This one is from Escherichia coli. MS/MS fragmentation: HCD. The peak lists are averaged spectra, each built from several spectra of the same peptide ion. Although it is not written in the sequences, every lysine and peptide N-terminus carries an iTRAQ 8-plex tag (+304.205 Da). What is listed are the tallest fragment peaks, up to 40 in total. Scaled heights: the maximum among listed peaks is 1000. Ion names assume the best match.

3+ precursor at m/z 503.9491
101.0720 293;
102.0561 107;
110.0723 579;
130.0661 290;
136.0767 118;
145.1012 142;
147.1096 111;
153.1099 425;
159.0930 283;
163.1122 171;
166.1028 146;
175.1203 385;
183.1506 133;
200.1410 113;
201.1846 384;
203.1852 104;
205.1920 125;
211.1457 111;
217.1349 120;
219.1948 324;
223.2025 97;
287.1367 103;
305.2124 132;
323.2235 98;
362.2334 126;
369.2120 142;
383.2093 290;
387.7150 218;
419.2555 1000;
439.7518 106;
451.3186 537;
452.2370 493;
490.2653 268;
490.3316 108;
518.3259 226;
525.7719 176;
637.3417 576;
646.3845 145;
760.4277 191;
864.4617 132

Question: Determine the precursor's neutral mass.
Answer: Subtract 1.00728 from the m/z and multiply the result by 3: 1508.825 Da.

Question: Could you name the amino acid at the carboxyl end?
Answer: The residue is arginine (R).

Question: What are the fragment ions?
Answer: 101.0720: immonium Q, 102.0561: immonium E, 175.1203: y1, 287.1367: y2-17, 305.2124: intact tag, 419.2555: b1, 490.2653: y4, 490.3316: a2, 518.3259: b2, 637.3417: y5, 646.3845: b3, 760.4277: b4, 864.4617: y7

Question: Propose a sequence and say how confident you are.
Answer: NVQNIFSVER - confident, 99%